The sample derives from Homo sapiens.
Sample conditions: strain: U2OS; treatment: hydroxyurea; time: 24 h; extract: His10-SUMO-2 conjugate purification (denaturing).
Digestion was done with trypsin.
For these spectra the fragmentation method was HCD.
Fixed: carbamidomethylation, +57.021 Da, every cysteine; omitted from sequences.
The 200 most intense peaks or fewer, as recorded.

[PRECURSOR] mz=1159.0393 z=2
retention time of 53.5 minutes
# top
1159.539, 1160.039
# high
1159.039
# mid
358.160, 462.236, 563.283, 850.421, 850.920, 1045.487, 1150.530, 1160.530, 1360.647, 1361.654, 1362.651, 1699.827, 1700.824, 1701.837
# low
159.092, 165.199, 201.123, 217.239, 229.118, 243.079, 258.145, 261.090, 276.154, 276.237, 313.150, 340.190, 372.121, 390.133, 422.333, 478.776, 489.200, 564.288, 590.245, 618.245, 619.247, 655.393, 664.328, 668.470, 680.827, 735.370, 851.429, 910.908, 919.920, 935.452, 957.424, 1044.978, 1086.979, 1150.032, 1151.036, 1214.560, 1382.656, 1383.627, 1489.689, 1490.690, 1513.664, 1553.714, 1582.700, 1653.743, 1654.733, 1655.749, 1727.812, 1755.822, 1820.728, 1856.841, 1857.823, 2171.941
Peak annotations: 276.15 y2 | 462.24 y3 | 563.28 y4 | 664.33 y5 | 735.37 y6 | 935.45 y8 | 1360.65 y12 | 680.83 y12^2+ | 1489.69 y13 | 1699.83 y15 | 850.42 y15^2+ | 1044.98 y18^2+ | 229.12 b2 | 358.16 b3 | 489.20 b4 | 618.25 b5 | 957.42 b8 | 1582.70 b14 | 1653.74 b15 | 258.15 y2-H2O | 919.92 b17-NH3^2+ | 201.12 a2 | 590.25 a5 | 1150.03 precursor-H2O^2+ | 1150.53 precursor-NH3^2+ | 1159.04 precursor^2+ | 243.08 int(EM-H2O) | 261.09 int(EM) | 372.12 int(EEM-H2O) | 390.13 int(EEM) | 159.09 immonium W | 564.29 y4 iso1 | 619.25 b5 iso1 | 850.92 y15^2+ iso1 | 851.43 y15^2+ iso2 | 1151.04 precursor-NH3^2+ iso1 | 1159.54 precursor^2+ iso1 | 1160.04 precursor^2+ iso2 | 1160.53 precursor^2+ iso3 | 1361.65 y12 iso1 | 1362.65 y12 iso2 | 1490.69 y13 iso1 | 1654.73 b15 iso1 | 1655.75 b15 iso2 | 1700.82 y15 iso1 | 1701.84 y15 iso2
ID: VEEMEPLEPGRDEAATTWEK
Chance of being right: 0.99
PTMs: none | Calculated monoisotopic mass: 2316.0580 Da | Mass error: +2.6 ppm | Bonds covered: 12 of 19 | Protein's organism: Homo sapiens